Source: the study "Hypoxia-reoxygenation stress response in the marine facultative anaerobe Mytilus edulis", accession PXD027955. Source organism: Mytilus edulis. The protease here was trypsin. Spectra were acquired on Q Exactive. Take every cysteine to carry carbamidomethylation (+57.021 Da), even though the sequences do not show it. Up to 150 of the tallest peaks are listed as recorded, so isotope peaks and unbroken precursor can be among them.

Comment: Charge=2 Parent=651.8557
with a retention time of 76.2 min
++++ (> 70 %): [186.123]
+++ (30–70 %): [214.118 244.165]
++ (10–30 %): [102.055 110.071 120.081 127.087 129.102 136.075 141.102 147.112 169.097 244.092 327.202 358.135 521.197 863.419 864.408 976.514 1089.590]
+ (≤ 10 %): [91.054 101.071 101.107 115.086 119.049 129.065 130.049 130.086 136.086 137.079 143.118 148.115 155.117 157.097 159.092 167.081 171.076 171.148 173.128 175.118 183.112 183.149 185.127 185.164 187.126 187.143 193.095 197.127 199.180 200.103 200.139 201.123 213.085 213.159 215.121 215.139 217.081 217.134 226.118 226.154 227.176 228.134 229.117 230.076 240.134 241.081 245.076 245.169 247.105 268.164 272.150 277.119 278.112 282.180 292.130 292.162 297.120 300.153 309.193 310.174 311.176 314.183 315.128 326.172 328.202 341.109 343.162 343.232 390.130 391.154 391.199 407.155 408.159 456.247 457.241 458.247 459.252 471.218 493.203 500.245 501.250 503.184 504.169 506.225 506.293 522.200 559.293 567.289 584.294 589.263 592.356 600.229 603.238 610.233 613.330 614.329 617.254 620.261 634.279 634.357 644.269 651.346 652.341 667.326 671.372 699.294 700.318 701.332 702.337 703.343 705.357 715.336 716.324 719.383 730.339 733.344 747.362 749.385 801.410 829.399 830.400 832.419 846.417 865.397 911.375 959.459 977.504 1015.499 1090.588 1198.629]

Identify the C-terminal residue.
K, that is, lysine.

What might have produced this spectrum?
NVLLNDQYVPK - very strong

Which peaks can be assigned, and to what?
147.112 y1, 244.165 y2, 343.232 y3, 506.293 y4, 634.357 y5, 749.385 y6, 863.419 y7, 976.514 y8, 1089.590 y9, 214.118 b2, 327.202 b3, 129.102 y1-H2O, 130.086 y1-NH3, 226.154 y2-H2O, 309.193 b3-H2O, 310.174 b3-NH3, 186.123 a2, 185.164 internal-VL-CO, 197.127 internal-VP, 199.180 internal-LL-CO, 200.139 internal-LN-CO, 213.159 internal-VL, 227.176 internal-LL, 228.134 internal-LN, 230.076 internal-ND, 244.092 internal-DQ, 292.130 internal-QY, 343.162 internal-LND, 358.135 internal-NDQ, 391.199 internal-QYV, 407.155 internal-DQY, 456.247 internal-LLND, 471.218 internal-LNDQ, 506.225 internal-DQYV, 521.197 internal-NDQY, 101.071 imm. Q, 101.107 imm. K, 136.075 imm. Y, 137.079 imm. Y M+1, 148.115 y1 M+1, 187.126 a2 M+1, 215.121 b2 M+1, 245.169 y2 M+1, 311.176 b3-NH3 M+1, 328.202 b3 M+1, 408.159 internal-DQY M+1, 522.200 internal-NDQY M+1, 1090.588 y9 M+1

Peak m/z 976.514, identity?
m/z 976.514: y8, the last 8 residues (LNDQYVPK), charge 1+.

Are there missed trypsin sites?
Zero.

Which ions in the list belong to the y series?
y1, y2, y3, y4, y5, y6, y7, y8 and y9.